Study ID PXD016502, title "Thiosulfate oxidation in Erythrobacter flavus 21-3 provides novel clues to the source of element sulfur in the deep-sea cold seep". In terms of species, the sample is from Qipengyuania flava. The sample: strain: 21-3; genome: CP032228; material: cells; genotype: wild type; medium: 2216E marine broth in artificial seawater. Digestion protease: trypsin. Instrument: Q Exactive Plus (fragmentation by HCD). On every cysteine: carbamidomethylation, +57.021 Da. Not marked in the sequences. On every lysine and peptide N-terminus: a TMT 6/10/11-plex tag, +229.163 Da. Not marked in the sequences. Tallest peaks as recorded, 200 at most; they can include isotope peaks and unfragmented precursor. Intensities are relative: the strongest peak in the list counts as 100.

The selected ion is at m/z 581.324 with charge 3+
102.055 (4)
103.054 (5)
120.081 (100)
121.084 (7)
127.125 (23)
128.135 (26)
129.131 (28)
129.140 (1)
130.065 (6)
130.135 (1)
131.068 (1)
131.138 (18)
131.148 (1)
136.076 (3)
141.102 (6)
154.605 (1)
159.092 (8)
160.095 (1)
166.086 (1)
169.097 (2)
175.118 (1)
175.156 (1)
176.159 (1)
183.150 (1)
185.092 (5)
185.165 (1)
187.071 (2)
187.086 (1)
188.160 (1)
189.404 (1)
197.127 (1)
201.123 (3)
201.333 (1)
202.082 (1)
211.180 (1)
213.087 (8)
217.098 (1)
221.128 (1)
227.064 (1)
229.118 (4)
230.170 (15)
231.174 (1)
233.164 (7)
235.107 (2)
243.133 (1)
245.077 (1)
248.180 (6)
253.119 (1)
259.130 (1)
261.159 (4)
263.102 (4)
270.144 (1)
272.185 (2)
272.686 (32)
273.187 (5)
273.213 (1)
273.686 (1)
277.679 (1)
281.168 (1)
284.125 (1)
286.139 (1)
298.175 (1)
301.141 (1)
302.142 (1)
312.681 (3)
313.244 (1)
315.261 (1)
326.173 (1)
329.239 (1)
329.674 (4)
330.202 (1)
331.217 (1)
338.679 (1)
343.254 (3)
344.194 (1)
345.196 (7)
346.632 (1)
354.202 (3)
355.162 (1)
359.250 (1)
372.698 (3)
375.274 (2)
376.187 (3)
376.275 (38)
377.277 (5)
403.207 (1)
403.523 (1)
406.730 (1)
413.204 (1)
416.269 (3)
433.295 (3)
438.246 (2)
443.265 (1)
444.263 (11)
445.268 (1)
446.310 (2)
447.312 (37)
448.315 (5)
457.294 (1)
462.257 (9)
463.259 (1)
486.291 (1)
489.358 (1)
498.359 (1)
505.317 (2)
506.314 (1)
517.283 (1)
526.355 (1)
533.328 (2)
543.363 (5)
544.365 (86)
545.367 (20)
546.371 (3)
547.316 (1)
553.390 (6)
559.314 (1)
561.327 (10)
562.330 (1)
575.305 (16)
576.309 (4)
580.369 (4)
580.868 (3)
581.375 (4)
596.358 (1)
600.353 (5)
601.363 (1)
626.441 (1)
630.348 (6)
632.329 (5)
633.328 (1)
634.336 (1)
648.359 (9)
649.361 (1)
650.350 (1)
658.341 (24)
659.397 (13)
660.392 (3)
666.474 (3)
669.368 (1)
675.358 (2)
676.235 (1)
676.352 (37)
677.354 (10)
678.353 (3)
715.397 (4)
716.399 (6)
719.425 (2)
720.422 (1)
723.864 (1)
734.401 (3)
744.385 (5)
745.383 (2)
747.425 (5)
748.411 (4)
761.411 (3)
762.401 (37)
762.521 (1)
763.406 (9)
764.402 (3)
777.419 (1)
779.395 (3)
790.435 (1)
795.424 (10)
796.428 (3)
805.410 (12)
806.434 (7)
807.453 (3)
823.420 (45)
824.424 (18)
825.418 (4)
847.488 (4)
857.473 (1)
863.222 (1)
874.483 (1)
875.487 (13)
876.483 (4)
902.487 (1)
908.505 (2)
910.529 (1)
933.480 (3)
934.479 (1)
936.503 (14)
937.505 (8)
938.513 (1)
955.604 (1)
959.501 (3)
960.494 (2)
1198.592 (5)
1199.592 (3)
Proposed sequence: DVMTFLFDPAK
Estimated confidence: 0.99
Modified residues: only the fixed ones
Molecular formula: C76[13C]8H130N14[15N]2O21S
Calculated mass: 1740.9526 Da
Share of listed intensity explained: 70%
Precursor neutral mass: 1740.950 Da
Order not fixed by the main ion series: none
Labelled peaks: 120.081 [imm(F)] | 121.084 [imm(F) isotope] | 127.125 [reporter] | 128.135 [reporter] | 129.131 [reporter] | 129.140 [reporter] | 130.135 [reporter] | 131.138 [reporter] | 131.148 [reporter] | 141.102 [int(PA-CO)] | 169.097 [int(PA)] | 185.092 [int(DP-CO)] | 213.087 [int(DP)] | 230.170 [tag ion] | 231.174 [tag ion isotope] | 233.164 [int(FL-CO)] | 235.107 [int(FD-CO)] | 261.159 [int(FL)] | 263.102 [int(FD)] | 272.686 [y3 2+] | 273.187 [y3 2+ isotope] | 273.686 [y3 2+ 2nd isotope] | 284.125 [int(DPA)] | 330.202 [y4 2+] | 345.196 [b1] | 359.250 [y1-NH3] | 376.187 [int(LFD)] | 376.275 [y1] | 377.277 [y1 isotope] | 416.269 [a2] | 444.263 [b2] | 445.268 [b2 isotope] | 447.312 [y2] | 448.315 [y2 isotope] | 526.355 [y3-H2O] | 544.365 [y3] | 545.367 [y3 isotope] | 546.371 [y3 2nd isotope] | 575.305 [b3] | 576.309 [b3 isotope] | 648.359 [a4] | 649.361 [a4 isotope] | 658.341 [b4-H2O] | 659.397 [y4] | 676.352 [b4] | 677.354 [b4 isotope] | 678.353 [b4 2nd isotope] | 795.424 [a5] | 796.428 [a5 isotope] | 805.410 [b5-H2O] | 823.420 [b5] | 824.424 [b5 isotope] | 908.505 [a6] | 936.503 [b6] | 937.505 [b6 isotope] | 938.513 [b6 2nd isotope] | 1198.592 [b8] | 1199.592 [b8 isotope]